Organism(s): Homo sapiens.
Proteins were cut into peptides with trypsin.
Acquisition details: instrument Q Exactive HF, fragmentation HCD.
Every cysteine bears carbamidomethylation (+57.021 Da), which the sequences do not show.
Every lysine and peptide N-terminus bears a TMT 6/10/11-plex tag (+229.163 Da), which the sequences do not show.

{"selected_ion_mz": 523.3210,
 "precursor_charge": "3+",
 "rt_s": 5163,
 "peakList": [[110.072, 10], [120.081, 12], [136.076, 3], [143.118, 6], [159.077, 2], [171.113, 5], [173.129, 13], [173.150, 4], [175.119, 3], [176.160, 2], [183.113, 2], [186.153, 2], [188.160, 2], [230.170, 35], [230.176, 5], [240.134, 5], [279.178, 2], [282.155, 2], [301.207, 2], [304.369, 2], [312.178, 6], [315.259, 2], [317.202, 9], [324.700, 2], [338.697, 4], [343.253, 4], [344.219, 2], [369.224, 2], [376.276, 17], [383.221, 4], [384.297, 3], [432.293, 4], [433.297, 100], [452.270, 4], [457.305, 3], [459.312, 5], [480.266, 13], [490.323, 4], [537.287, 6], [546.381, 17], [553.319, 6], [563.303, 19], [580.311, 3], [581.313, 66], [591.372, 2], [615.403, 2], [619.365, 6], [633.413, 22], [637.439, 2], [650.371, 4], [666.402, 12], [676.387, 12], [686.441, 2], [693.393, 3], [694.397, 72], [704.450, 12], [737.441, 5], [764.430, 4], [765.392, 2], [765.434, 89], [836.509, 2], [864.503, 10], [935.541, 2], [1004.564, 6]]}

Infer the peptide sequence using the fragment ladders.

Precursor neutral mass is 1566.941 Da (m/z 523.3210, charge state 3+).

For the y series, read from the C-terminus and start from water plus a proton (19.018):
y1 376.276: +357.258 = K(+229.16)
y2 433.297: +57.021 = G
y3 546.381: +113.084 = L/I
y4 633.413: +87.032 = S
y5 704.450: +71.037 = A
Delta mass, final y ion to intact peptide (MH+): 863.50 = a gap, left open

b series, read from the N-terminus, beginning at a proton (1.007):
b1 317.202: +316.195 = S with the terminal +229.16
b2 480.266: +163.064 = Y
b3 581.313: +101.047 = T
b4 694.397: +113.084 = L/I
b5 765.434: +71.037 = A
b6 864.503: +99.069 = V
b7 935.541: +71.038 = A

The matched sequence, SYTIAVASLGK, has a theoretical mass of 1566.939 Da. Note that the steps do not separate L from I.

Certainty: confident, 99%
Peak annotations: y1 at 376.276, y2 at 433.297, y3 at 546.381, y4 at 633.413, y5 at 704.450, b1 at 317.202, b2 at 480.266, b3 at 581.313, b4 at 694.397, b5 at 765.434, b6 at 864.503, b7 at 935.541, y4-H2O at 615.403, y5-H2O at 686.441, y5-NH3^2 at 344.219, b3-H2O at 563.303, b4-H2O at 676.387, b8-H2O at 1004.564, a2 at 452.270, a3 at 553.319, a4 at 666.402, a5 at 737.441, a6 at 836.509, AV-CO internal at 143.118, AS internal at 159.077, AV internal at 171.113, Y immonium at 136.076, cleaved tag at 230.170